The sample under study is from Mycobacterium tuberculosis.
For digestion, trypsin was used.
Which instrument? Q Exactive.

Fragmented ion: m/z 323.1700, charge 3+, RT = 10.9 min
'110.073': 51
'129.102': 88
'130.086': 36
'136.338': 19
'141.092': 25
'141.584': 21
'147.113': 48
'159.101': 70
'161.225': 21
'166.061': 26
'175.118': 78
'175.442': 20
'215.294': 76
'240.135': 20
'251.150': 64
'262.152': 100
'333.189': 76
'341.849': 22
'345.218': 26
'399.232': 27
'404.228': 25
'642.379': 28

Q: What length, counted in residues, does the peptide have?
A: Length: 9 residues.

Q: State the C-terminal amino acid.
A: R = arginine.

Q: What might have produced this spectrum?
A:
- IHPTDAASR, 99%

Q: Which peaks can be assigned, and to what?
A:
262.152	y2+
175.118	y1+
333.189	y3+
251.150	b2+
110.073	imm H
404.228	y4+

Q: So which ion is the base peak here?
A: Ion y2+ is the peak at m/z 262.152: the last 2 residues (SR), charge 1+.